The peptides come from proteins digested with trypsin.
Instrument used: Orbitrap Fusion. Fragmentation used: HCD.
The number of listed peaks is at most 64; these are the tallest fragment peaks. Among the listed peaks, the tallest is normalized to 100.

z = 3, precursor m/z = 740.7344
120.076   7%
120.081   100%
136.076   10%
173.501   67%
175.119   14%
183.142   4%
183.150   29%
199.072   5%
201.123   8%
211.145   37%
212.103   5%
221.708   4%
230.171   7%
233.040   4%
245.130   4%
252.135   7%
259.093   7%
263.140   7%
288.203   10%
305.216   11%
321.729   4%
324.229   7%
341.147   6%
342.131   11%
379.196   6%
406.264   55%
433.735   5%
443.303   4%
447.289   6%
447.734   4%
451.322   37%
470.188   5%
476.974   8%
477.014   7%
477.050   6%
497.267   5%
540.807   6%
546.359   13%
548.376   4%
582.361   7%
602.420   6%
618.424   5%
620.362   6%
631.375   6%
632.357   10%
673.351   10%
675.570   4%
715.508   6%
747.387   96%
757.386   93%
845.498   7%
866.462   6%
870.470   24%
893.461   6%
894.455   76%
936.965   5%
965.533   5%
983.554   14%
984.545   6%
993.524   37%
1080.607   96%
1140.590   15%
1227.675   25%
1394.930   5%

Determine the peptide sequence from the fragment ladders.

Taking the precursor at m/z 740.7344 with its charge of 3+, we get a neutral mass of 2219.181 Da.

We read the y series from the C-terminus, starting from water plus a proton (19.018):
y1 175.119: +156.101 = R
y2 288.203: +113.084 = L/I
y(n) 757.386: +469.183 = a gap, left open
y(n) 870.470: +113.084 = L/I
y(n) 983.554: +113.084 = L/I
y(n) 1080.607: +97.053 = P
y(n) 1227.675: +147.068 = F
Delta mass, final y ion to intact peptide (MH+): 992.51 = a gap, left open

In the b series, reading runs from the N-terminus and begins at a proton (1.007):
b1 406.264: +405.257 = T with the terminal +304.21
b3 632.357: +226.093 = a gap that could be E + P
b4 747.387: +115.030 = D
b5 894.455: +147.068 = F
b6 993.524: +99.069 = V
b7 1140.590: +147.066 = F

These steps get as far as [+304.2071]-T{226.093}DFVFPLL{469.183}LR, leaving the gaps open. L = Leu or Ile.

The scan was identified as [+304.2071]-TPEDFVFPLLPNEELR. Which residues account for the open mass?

PE weighs 226.095, for the gap of 226.093.
PNEE weighs 469.181, for the gap of 469.183.
Peptide mass: 2219.180 Da (calculated).

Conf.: 99%
Explained peaks: F immonium = 120.081 | y1 = 175.119 | int PL-CO = 183.150 | int PL = 211.145 | int PN = 212.103 | int FP = 245.130 | int EE = 259.093 | y2 = 288.203 | cleaved tag = 305.216 | int PLL = 324.229 | int PNE = 341.147 | int PED = 342.131 | y6++ = 379.196 | b1 = 406.264 | int PNEE = 470.188 | y9++ = 540.807 | b3 = 632.357 | b4 = 747.387 | y6 = 757.386 | a5 = 866.462 | y7 = 870.470 | b5 = 894.455 | a6 = 965.533 | y8 = 983.554 | b6 = 993.524 | y9 = 1080.607 | b7 = 1140.590 | y10 = 1227.675